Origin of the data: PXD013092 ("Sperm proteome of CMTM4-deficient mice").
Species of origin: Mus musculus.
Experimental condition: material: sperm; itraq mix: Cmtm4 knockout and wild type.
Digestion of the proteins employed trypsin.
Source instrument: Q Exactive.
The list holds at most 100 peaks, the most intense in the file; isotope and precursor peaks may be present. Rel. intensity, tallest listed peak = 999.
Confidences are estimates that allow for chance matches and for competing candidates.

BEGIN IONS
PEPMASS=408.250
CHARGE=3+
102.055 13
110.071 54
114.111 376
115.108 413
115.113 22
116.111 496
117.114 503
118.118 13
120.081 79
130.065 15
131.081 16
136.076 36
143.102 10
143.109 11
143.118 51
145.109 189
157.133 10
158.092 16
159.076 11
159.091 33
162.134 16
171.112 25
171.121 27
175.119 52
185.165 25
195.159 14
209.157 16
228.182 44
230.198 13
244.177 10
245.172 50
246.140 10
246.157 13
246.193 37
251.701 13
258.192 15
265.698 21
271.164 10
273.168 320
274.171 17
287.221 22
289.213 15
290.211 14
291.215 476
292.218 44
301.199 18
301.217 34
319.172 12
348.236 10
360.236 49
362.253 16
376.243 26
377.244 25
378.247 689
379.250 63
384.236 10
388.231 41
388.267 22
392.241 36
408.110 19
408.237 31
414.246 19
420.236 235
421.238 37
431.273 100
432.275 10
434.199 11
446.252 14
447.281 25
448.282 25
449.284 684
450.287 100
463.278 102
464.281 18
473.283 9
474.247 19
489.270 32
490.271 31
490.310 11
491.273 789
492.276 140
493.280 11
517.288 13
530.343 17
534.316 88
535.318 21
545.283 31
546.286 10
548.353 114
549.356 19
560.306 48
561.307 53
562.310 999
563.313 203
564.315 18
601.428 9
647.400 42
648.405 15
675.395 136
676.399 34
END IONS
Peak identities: 114.111 reporter ion; 115.108 reporter ion; 115.113 reporter ion; 116.111 reporter ion; 117.114 reporter ion; 118.118 reporter ion M+1; 120.081 Imm-F; 131.081 int. AS-CO; 143.118 int. VA-CO; 145.109 tag ion; 159.076 int. AS; 171.112 int. VA; 245.172 a1; 273.168 b1; 274.171 b1 M+1; 291.215 y1; 292.218 y1 M+1; 360.236 y2-H2O; 378.247 y2; 379.250 y2 M+1; 392.241 a2; 420.236 b2; 421.238 b2 M+1; 431.273 y3-H2O; 432.275 y3-H2O M+1; 449.284 y3; 450.287 y3 M+1; 463.278 a3; 464.281 a3 M+1; 474.247 b3-NH3; 491.273 b3; 492.276 b3 M+1; 493.280 b3 M+2; 530.343 y4-H2O; 534.316 a4; 535.318 a4 M+1; 545.283 b4-NH3; 546.286 b4-NH3 M+1; 548.353 y4; 549.356 y4 M+1; 562.310 b4; 563.313 b4 M+1; 564.315 b4 M+2; 647.400 a5; 648.405 a5 M+1; 675.395 b5; 676.399 b5 M+1
Leading candidate: [iTRAQ4plex]-QFAALVASK[iTRAQ4plex], probability 99%
Share of listed intensity explained: 87%; Bonds covered: 8 of 8; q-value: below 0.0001; Protein match: 26S proteasome non-ATPase regulatory subunit 1 (Psmd1, Q3TXS7)